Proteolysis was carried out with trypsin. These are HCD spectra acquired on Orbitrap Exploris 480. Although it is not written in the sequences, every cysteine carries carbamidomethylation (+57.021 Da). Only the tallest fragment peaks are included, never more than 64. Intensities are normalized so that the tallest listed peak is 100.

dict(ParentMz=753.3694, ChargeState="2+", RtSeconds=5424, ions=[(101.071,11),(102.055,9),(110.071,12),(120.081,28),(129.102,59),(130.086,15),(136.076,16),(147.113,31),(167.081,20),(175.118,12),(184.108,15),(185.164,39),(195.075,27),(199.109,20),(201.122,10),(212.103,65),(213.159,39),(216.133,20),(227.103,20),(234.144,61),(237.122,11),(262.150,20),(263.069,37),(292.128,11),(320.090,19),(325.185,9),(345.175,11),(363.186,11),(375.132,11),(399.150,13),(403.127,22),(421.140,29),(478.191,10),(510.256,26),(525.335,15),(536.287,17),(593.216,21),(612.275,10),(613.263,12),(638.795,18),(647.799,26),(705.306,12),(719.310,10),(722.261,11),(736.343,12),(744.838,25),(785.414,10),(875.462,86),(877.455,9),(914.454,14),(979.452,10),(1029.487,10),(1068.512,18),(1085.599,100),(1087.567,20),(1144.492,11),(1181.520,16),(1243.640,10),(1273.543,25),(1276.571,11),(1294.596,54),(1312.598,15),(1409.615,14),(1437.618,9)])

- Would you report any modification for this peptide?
  Reportable modification: yes; oxidation on M1.

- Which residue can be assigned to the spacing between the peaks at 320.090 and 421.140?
  A difference of 101.050 is observed; it matches threonine (T), residue mass 101.048.

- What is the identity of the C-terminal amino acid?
  Lysine, i.e. K.

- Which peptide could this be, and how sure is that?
  M(ox)DGTPLPEINQFK [99%]

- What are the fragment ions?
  [(101.071, "immonium Q"), (102.055, "immonium E"), (120.081, "immonium F"), (129.102, "y1-18"), (130.086, "y1-17"), (147.113, "y1"), (263.069, "b2"), (320.090, "b3"), (403.127, "b4-18"), (421.140, "b4"), (536.287, "y4"), (613.263, "b6-18"), (875.462, "y7"), (1085.599, "y9")]

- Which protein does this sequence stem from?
  Metallo-beta-lactamase domain-containing protein (RL0846, Q1ML12, Rhizobium johnstonii), residues 46 to 58; number of other genes with the same peptide: 5.

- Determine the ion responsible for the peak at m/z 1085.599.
  The ion y9 gives the peak at m/z 1085.599; it corresponds to the last 9 residues (PLPEINQFK), charge 1+.

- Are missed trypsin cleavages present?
  None were missed.

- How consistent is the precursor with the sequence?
  Theoretical m/z 753.3689; mass error +0.7 ppm.